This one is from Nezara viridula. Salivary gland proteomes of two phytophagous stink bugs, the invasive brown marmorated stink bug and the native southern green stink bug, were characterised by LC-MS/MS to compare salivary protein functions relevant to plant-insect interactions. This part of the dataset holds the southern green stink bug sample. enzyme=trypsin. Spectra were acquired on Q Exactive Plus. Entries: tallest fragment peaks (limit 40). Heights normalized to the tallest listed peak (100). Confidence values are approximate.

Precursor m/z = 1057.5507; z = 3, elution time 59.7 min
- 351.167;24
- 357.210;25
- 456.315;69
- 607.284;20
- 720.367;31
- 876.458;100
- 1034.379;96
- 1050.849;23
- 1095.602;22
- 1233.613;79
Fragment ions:
y3 +GM(ox)K	351.167
y5 +QQ	607.284
y6 +I	720.367
y8 +GV	876.458
y12	1233.613
b3 +DKI	357.210
b10	1095.602
Top candidate: DKIPEVTQALSETVANQINSGVGVIQQGM(ox)K (0.60) / something else (0.40)
Observed mass: 3169.630 Da